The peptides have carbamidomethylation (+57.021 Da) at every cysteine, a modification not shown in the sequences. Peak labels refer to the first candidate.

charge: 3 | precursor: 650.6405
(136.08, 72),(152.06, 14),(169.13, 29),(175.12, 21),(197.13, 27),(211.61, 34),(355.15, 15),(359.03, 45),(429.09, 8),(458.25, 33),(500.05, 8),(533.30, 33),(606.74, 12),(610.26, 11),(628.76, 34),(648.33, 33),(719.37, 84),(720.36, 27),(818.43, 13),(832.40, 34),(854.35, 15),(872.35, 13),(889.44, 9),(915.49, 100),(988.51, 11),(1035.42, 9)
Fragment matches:
- y1 +R, 175.12
- y5, 533.30
- y6 +D, 648.33
- y7 +A, 719.37
- y8 +V, 818.43
- y9 +P, 915.49
- y9++, 458.25
- b9, 872.35
- b10 +Y, 1035.42
- b9-H2O, 854.35
- internal-PV-CO, 169.13
- internal-PV, 197.13
- Y immonium, 136.08
Leading candidate: M(+15.99)PHSASTGSYPVADSLSAR
Certainty: probable, 90%
Modified residues: oxidation on M1
Calculated mass: 1948.8949 Da
Explained intensity: 65%
Backbone bonds with an ion: 7 of 18
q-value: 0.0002
Order not shown by the fragments: M1-S9, S15-A18

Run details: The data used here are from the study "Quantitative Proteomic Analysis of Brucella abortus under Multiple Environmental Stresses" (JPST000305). Sampled organism(s): Brucella abortus. Recorded for this sample: strain: 104-M; material: cells. Digestion enzyme: trypsin. Spectrometer: Q Exactive.